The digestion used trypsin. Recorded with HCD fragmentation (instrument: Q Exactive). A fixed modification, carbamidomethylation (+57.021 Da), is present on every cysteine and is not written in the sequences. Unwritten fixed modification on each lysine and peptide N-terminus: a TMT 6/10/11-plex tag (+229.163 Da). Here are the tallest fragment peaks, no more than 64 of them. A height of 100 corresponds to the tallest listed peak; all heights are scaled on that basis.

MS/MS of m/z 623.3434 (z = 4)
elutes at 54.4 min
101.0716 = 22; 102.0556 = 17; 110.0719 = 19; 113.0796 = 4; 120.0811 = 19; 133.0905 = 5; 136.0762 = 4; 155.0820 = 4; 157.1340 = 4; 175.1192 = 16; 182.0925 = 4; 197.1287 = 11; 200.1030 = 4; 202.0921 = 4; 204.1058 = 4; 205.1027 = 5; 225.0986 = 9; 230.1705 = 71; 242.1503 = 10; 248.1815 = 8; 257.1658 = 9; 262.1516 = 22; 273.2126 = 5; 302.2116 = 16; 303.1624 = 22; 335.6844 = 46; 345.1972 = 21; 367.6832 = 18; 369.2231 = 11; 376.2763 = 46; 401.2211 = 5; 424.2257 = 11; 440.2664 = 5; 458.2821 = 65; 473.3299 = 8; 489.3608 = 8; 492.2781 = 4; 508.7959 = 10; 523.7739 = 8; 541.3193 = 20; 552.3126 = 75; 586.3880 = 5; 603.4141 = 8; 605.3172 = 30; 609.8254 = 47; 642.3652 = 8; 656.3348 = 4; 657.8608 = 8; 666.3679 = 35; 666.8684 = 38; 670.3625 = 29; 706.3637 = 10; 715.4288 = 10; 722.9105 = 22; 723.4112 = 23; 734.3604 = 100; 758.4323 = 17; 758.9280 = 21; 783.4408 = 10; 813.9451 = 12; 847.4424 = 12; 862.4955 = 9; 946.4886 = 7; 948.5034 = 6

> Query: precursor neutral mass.
Neutral mass: 2489.344 Da; formula: (m/z − 1.00728) × 4.

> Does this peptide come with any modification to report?
Yes. To be listed: oxidation on M3.

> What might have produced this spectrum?
DLM(ox)ELQALIDSHFEARK - 0.99

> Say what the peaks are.
734.3604 (b4); 552.3126 (y7(2+)); 230.1705 (whole tag); 458.2821 (b2); 609.8254 (y8(2+)); 376.2763 (y1); 666.8684 (y9(2+) 13C); 666.3679 (y9(2+)); 605.3172 (b3); 670.3625 (b4-CH4SO); 723.4112 (y10(2+) 13C); 101.0716 (imm(Q)); 722.9105 (y10(2+)); 758.9280 (y11(2+) 13C); 345.1972 (b1); 541.3193 (b3-CH4SO); 110.0719 (imm(H)); 120.0811 (imm(F)); 102.0556 (imm(E)); 758.4323 (y11(2+)); 302.2116 (y3(2+)); 813.9451 (y12-NH3(2+)); 847.4424 (b5); 706.3637 (a4); 783.4408 (b5-CH4SO); 508.7959 (y6(2+)); 715.4288 (y4-NH3); 242.1503 (internal LQ); 862.4955 (y5-NH3); 225.0986 (internal SH); 657.8608 (y9-NH3(2+)); 603.4141 (y3); 440.2664 (y5(2+)); 586.3880 (y3-NH3); 200.1030 (internal QA)